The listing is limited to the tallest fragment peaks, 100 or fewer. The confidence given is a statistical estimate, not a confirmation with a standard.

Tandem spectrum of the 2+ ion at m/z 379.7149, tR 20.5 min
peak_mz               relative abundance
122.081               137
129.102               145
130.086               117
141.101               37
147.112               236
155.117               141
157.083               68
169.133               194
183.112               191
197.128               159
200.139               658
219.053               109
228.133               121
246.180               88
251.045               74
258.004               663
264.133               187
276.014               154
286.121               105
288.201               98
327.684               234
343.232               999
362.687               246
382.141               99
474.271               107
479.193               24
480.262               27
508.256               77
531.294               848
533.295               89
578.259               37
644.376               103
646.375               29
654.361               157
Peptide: NLGMPVK
Certainty: 99%
Error: -0.5 ppm; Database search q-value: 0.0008; Protein: Chaperone protein DnaJ (SS50377_18571, V6LF16); Measured neutral mass: 757.415 Da
Peak assignments:
y_1	147.112
y_2	246.180
y_3	343.232
y_4	474.271
y_5	531.294
y_6	644.376
b_2	228.133
y_1-18	129.102
y_1-17	130.086
a_2	200.139
internal PV-28	169.133
internal PV	197.128
internal GMP	286.121

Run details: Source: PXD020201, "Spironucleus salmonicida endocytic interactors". Taxonomy: Spironucleus salmonicida. Recorded for this sample: extract: native anti-HA co-immunoprecipitation eluate. The proteins had been digested by trypsin. The instrument was Orbitrap Fusion Lumos.